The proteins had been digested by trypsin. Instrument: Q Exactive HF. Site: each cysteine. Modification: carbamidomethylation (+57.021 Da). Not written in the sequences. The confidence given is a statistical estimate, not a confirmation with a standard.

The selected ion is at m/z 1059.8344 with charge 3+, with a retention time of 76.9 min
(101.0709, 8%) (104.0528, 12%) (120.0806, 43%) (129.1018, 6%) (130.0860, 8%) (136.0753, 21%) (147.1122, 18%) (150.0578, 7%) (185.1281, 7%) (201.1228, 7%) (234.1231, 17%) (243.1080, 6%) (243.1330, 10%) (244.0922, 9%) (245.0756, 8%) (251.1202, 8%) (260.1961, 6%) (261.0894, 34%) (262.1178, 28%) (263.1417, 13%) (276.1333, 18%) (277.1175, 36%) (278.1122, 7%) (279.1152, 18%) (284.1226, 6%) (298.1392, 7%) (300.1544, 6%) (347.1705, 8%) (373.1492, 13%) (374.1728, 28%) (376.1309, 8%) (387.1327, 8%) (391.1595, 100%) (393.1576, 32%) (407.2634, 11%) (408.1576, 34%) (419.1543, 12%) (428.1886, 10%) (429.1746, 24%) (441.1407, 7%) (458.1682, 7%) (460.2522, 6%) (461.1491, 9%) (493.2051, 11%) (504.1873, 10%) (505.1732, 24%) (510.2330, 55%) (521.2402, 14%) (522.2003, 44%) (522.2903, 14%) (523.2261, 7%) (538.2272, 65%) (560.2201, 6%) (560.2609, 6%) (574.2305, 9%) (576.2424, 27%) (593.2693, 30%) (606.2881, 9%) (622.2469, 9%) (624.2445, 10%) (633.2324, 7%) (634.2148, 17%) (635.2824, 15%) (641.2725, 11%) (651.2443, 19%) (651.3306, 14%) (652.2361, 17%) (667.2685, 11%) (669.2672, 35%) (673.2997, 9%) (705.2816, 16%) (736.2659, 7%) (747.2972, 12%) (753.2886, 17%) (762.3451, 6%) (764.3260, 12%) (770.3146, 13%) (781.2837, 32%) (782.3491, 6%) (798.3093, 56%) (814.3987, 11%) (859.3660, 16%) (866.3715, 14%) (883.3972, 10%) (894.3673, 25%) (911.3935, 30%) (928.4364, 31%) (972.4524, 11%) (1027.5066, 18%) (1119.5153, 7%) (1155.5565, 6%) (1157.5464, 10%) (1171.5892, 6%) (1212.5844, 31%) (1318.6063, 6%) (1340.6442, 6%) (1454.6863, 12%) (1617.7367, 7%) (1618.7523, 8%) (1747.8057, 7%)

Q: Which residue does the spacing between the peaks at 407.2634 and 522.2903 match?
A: The spacing of 115.0269 matches aspartate (D), whose residue mass is 115.0269.

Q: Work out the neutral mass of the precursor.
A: First m/z − 1.00728, then × 3: 3176.481 Da.

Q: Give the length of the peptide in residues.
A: Peptide length = 27 residues.

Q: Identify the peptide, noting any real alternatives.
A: LSDEEVDALFQAIEYNQGQVNYEDFIK (0.99)

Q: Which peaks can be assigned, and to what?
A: 147.1122 y1 +K, 260.1961 y2 +I, 407.2634 y3 +F, 522.2903 y4 +D, 651.3306 y5 +E, 814.3987 y6 +Y, 928.4364 y7 +N, 1027.5066 y8 +V, 1155.5565 y9 +Q, 1212.5844 y10 +G, 1340.6442 y11 +Q, 1454.6863 y12 +N, 1617.7367 y13 +Y, 201.1228 b2 +LS, 574.2305 b5 +DEE, 673.2997 b6 +V, 859.3660 b8 +DA, 972.4524 b9 +L, 1119.5153 b10 +F, 1318.6063 b12 +QA, 129.1018 y1-H2O, 130.0860 y1-NH3, 298.1392 b3-H2O, 770.3146 b7-H2O, 300.1544 internal DAL, 347.1705 internal FQA, 428.1886 internal NQGQ, 460.2522 internal ALFQ, 461.1491 internal SDEE, 101.0709 imm(Q), 120.0806 imm(F), 136.0753 imm(Y), 1618.7523 y13 iso1

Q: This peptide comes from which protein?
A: Myosin-2 essential light chain-like (LOC116290646, A0A6P8HLU3, Actinia tenebrosa), residues 119 to 145.